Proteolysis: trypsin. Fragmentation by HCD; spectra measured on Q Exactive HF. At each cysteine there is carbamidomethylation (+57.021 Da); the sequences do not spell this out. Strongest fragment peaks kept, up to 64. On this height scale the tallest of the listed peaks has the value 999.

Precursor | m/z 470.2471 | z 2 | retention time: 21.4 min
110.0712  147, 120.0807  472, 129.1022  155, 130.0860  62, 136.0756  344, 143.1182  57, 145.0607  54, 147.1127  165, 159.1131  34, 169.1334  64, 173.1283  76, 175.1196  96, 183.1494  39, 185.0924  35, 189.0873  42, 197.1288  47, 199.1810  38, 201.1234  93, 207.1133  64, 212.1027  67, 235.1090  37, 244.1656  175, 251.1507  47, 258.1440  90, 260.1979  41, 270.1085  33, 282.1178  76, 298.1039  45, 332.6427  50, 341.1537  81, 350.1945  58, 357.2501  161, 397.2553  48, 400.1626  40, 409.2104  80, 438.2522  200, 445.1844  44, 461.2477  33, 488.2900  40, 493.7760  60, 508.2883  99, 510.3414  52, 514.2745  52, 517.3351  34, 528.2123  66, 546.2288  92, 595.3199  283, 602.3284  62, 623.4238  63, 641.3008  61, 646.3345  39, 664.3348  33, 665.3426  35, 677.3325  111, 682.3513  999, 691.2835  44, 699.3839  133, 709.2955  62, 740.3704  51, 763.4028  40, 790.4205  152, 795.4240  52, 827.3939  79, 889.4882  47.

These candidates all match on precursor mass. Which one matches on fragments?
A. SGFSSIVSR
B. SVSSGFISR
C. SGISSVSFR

C = SGISSVSFR. Matched b and y fragment ions: 3 for A, 1 for B and 6 for C.

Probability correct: 0.98
Assigned peaks: 682.3513 (y6); 120.0807 (Imm-F); 595.3199 (y5); 508.2883 (y4); 175.1196 (y1); 258.1440 (b3); 145.0607 (b2); 461.2477 (prec-H2O++); 664.3348 (y6-H2O)